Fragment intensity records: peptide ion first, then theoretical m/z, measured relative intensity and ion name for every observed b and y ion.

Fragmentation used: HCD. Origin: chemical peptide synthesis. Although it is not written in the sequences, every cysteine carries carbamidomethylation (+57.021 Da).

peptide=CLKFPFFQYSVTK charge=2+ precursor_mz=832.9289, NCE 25
147.113 (40) [y1]; 248.160 (110) [y2]
274.122 (280) [b2]; 347.229 (30) [y3]
402.217 (240) [b3]; 434.261 (60) [y4]
534.770 (20) [b8++]; 549.285 (639) [b4]
558.790 (20) [y9++]; 597.324 (60) [y5]
616.302 (20) [b9++]; 632.324 (30) [y10++]
646.338 (20) [b5]; 659.818 (30) [b10++]
696.372 (270) [y11++]; 725.383 (40) [y6]
752.914 (30) [y12++]; 759.876 (20) [b12++]
793.407 (20) [b6]; 872.451 (50) [y7]
940.475 (30) [b7]; 1019.520 (40) [y8]
1068.534 (30) [b8]; 1116.572 (999) [y9]
1231.597 (20) [b9]; 1263.641 (440) [y10]
1318.629 (20) [b10]; 1391.736 (120) [y11]
1417.697 (40) [b11]; 1518.745 (20) [b12]

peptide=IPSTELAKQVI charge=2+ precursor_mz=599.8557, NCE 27
132.102 (90) [y1]; 211.144 (130) [b2]
231.170 (130) [y2]; 298.176 (30) [b3]
359.229 (40) [y3]; 399.224 (20) [b4]
484.774 (120) [b9++]; 487.324 (70) [y4]
528.266 (120) [b5]; 534.308 (500) [b10++]
543.314 (999) [y10++]; 558.361 (80) [y5]
641.350 (60) [b6]; 671.445 (70) [y6]
712.388 (130) [b7]; 800.488 (60) [y7]
840.483 (190) [b8]; 901.535 (70) [y8]
968.541 (160) [b9]; 988.567 (210) [y9]
1067.609 (70) [b10]; 1085.620 (140) [y10]

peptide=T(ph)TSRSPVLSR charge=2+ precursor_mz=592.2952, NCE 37
175.119 (370) [y1]; 262.151 (70) [y2]
286.182 (20) [y5++]; 375.235 (60) [y3]
407.748 (40) [y7++]; 451.264 (90) [y8++]
474.303 (20) [y4]; 501.788 (999) [y9++]
571.356 (360) [y5]; 658.388 (370) [y6]

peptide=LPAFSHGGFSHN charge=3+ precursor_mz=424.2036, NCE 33
133.061 (460) [y1]; 211.144 (120) [b2]
270.120 (470) [y2]; 357.152 (220) [y3]
378.165 (609) [y7++]; 421.681 (390) [y8++]
495.215 (500) [y9++]; 504.220 (190) [y4]
530.733 (879) [y10++]; 561.242 (220) [y5]
579.260 (330) [y11++]; 618.263 (999) [y6]
755.322 (270) [y7]; 842.354 (310) [y8]
989.422 (100) [y9]; 1060.459 (70) [y10]

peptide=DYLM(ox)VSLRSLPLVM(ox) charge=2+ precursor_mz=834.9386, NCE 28
166.053 (400) [y1]; 265.122 (420) [y2]
279.098 (110) [b2]; 378.206 (20) [y3]
392.182 (120) [b3]; 475.258 (999) [y4]
497.755 (30) [b8++]; 539.217 (120) [b4]
541.271 (40) [b9++]; 588.343 (30) [y5]
597.813 (40) [b10++]; 638.285 (40) [b5]
646.339 (130) [b11++]; 702.881 (30) [b12++]
725.317 (20) [b6]; 752.416 (20) [b13++]
831.476 (60) [y7]; 944.560 (50) [y8]
994.503 (40) [b8]; 1031.592 (210) [y9]
1081.535 (70) [b9]; 1130.660 (190) [y10]
1194.619 (839) [b10]; 1277.696 (70) [y11]
1404.755 (190) [b12]; 1503.824 (140) [b13]

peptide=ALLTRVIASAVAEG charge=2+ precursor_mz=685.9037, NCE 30
185.128 (90) [b2]; 205.082 (160) [y2]
276.119 (260) [y3]; 298.213 (30) [b3]
375.187 (70) [y4]; 384.261 (30) [b7++]
399.260 (30) [b4]; 419.779 (60) [b8++]
446.225 (10) [y5]; 463.295 (180) [b9++]
498.814 (220) [b10++]; 533.257 (20) [y6]
548.348 (120) [b11++]; 555.361 (40) [b5]
604.294 (20) [y7]; 654.430 (70) [b6]
767.514 (250) [b7]; 838.551 (210) [b8]
925.583 (170) [b9]; 996.620 (999) [b10]
1073.595 (20) [y11]; 1095.688 (719) [b11]
1166.726 (430) [b12]; 1186.679 (30) [y12]

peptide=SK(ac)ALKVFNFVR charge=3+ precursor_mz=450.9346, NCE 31
175.119 (210) [y1]; 258.145 (350) [b2]
274.187 (60) [y2]; 329.182 (280) [b3]
421.256 (170) [y3]; 442.266 (120) [b4]
455.269 (410) [y7++]; 511.811 (140) [y8++]
535.299 (430) [y4]; 547.329 (380) [y9++]
632.382 (160) [y10++]; 669.429 (40) [b6]
682.367 (999) [y5]; 781.436 (959) [y6]
909.531 (370) [y7]

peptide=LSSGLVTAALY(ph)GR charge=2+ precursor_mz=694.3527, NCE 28
175.119 (10) [y1]; 201.123 (60) [b2]
232.140 (40) [y2]; 345.177 (170) [b4]
458.261 (120) [b5]; 475.170 (110) [y3]
557.329 (60) [b6]; 588.254 (160) [y4]
594.295 (10) [y11++]; 658.377 (10) [b7]
659.291 (340) [y5]; 729.414 (20) [b8]
730.328 (350) [y6]; 800.451 (10) [b9]
831.376 (999) [y7]; 930.444 (629) [y8]
1043.529 (90) [y9]; 1100.550 (110) [y10]
1187.582 (120) [y11]; 1274.614 (40) [y12]

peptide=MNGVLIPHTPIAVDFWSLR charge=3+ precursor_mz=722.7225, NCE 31
175.119 (80) [y1]; 246.091 (380) [b2]
288.203 (20) [y2]; 303.112 (519) [b3]
354.695 (20) [y5++]; 375.235 (90) [y3]
402.181 (90) [b4]; 515.265 (30) [b5]
561.314 (140) [y4]; 602.330 (80) [y10++]
652.854 (50) [y11++]; 708.383 (430) [y5]
721.383 (90) [y12++]; 769.909 (460) [y13++]
823.410 (270) [y6]; 826.451 (70) [y14++]
882.993 (40) [y15++]; 922.478 (140) [y7]
961.038 (60) [y17++]; 963.508 (10) [b9]
993.515 (280) [y8]; 1018.060 (40) [y18++]
1106.599 (60) [y9]; 1203.652 (999) [y10]
1304.700 (270) [y11]; 1441.759 (60) [y12]
1538.811 (330) [y13]

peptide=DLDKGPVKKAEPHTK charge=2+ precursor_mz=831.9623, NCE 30
248.160 (160) [y2]; 482.272 (839) [y4]
529.262 (180) [b5]; 596.346 (220) [y11++]
660.393 (999) [y12++]; 682.352 (160) [y6]
708.386 (559) [b13++]; 717.907 (170) [y13++]
758.910 (440) [b14++]; 774.449 (360) [y14++]
810.447 (310) [y7]; 1134.663 (260) [y10]
1181.652 (529) [b11]; 1191.684 (260) [y11]